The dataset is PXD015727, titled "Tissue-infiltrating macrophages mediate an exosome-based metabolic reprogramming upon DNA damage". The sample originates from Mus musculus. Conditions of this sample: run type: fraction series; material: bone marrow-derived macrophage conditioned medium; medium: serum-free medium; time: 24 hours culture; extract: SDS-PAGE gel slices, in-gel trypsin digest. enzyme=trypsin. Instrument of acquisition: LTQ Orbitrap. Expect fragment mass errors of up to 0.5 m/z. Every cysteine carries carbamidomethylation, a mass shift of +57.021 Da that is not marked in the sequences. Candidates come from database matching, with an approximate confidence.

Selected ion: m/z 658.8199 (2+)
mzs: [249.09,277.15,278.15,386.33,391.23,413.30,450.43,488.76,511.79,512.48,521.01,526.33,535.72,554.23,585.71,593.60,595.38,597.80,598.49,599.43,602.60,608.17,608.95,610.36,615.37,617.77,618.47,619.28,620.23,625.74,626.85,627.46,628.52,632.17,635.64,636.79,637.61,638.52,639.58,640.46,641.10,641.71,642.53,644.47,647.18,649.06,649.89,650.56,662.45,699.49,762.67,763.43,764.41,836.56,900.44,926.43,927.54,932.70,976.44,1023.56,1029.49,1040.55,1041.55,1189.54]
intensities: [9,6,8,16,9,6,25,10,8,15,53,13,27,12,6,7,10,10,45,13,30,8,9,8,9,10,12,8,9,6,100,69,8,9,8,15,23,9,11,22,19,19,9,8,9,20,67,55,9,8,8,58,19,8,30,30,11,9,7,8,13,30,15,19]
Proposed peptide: IYNYTPDM(+15.99)KR
Reliability: 0.99
Theoretical neutral mass: 1315.6231 Da
Precursor mass error: +1.7 ppm
Matched intensity: 36%
Cleavages seen: 6 of 9
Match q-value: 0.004
Protein match: Macrophage metalloelastase (Mmp12, P34960)
Protein positions: 122-131
Protein's organism: Mus musculus
Precursor neutral mass: 1315.625 Da
Residues the ladder does not order: P6-D7, M8-R10
Fragment matches:
249.09,a2
277.15,b2
391.23,b3
450.43,y3
511.79,y8-H2O²⁺
521.01,y8²⁺
526.33,a4
554.23,b4
602.60,y9²⁺
644.47,y5-H2O
649.89,precursor-H2O²⁺
662.45,y5
763.43,y6
764.41,y6 iso1
926.43,y7
927.54,y7 iso1
1023.56,y8-NH3
1040.55,y8
1041.55,y8 iso1